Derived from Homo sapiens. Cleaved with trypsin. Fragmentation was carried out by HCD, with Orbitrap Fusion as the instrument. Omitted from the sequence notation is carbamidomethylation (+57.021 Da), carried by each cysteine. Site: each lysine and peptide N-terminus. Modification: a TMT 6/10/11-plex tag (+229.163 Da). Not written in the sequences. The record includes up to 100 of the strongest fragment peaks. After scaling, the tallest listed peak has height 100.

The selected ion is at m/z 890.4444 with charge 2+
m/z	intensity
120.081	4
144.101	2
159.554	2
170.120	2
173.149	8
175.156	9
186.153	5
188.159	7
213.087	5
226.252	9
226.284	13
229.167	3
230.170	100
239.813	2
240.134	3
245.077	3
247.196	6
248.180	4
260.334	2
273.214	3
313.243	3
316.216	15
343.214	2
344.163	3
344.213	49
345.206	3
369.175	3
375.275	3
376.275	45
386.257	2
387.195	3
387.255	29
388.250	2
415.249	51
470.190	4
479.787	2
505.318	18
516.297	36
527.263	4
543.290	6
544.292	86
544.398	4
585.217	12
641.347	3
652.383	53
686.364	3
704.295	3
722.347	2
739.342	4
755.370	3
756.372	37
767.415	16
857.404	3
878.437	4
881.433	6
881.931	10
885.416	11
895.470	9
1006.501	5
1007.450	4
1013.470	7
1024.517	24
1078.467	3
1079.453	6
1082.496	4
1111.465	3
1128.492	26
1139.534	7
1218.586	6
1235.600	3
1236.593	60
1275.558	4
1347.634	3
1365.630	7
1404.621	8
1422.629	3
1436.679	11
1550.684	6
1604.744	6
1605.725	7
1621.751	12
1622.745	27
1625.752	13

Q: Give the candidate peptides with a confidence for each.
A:
1. NAEPDEQDFEK: confident

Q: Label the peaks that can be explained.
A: 120.081 is immonium F | 213.087 is internal PD | 230.170 is intact tag | 245.077 is internal DE | 316.216 is a1 | 344.213 is b1 | 376.275 is y1 | 387.255 is a2 | 415.249 is b2 | 470.190 is internal PDEQ | 505.318 is y2 | 516.297 is a3 | 527.263 is b3-NH3 | 544.292 is b3 | 585.217 is internal PDEQD | 641.347 is b4 | 652.383 is y3 | 739.342 is b5-NH3 | 756.372 is b5 | 767.415 is y4 | 878.437 is y5-NH3 | 881.433 is precursor-H2O 2+ | 881.931 is precursor-NH3 2+ | 885.416 is b6 | 895.470 is y5 | 1006.501 is y6-H2O | 1013.470 is b7 | 1024.517 is y6 | 1111.465 is b8-NH3 | 1128.492 is b8 | 1139.534 is y7 | 1218.586 is y8-H2O | 1236.593 is y8 | 1275.558 is b9 | 1347.634 is y9-H2O | 1365.630 is y9 | 1404.621 is b10 | 1436.679 is y10

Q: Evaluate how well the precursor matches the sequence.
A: The calculated m/z equals 890.4437; accordingly, the error equals +0.8 ppm.

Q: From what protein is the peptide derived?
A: Elongin-A (ELOA, Q14241), residues 81 to 91.

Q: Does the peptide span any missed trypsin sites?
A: Zero.

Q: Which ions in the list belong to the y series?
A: y1, y2, y3, y4, y5, y6, y7, y8, y9 and y10.